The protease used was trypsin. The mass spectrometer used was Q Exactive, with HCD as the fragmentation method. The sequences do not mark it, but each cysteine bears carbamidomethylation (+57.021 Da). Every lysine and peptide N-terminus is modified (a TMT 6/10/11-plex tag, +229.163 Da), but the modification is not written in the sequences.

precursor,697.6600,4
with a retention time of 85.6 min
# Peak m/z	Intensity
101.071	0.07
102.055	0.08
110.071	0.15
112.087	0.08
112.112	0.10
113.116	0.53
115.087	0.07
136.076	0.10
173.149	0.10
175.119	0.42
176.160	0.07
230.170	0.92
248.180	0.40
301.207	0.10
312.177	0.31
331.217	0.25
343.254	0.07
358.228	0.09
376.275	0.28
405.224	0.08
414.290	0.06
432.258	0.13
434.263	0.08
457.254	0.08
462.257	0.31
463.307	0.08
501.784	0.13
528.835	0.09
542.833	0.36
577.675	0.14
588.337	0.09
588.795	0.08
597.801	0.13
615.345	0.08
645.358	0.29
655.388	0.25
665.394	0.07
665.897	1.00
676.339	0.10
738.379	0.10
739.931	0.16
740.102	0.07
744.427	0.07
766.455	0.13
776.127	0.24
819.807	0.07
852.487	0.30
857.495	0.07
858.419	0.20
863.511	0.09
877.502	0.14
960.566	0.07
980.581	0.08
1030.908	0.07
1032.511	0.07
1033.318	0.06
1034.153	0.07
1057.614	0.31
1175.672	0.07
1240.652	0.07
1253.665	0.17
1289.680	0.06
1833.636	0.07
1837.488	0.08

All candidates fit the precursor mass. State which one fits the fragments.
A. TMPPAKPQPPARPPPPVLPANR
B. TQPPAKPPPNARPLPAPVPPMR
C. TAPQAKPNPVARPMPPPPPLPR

Candidate A. Counting the matched b and y ions gives 17 for A, 4 for B and 3 for C.

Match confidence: confident, 99%
Peak assignments:
101.071 → imm Q
112.087 → imm R-NH3
175.119 → y(1)
230.170 → whole tag
331.217 → b(1)
432.258 → y(8)++
434.263 → a(2)
457.254 → y(4)
462.257 → b(2)
542.833 → b(6)++
577.675 → b(12)+++
655.388 → b(8)++
739.931 → y(14)++
740.102 → b(17)+++
766.455 → y(7)
776.127 → y(20)+++
819.807 → y(21)+++
852.487 → y(16)++
857.495 → b(12)-NH3++
863.511 → y(8)
960.566 → y(9)
1057.614 → y(10)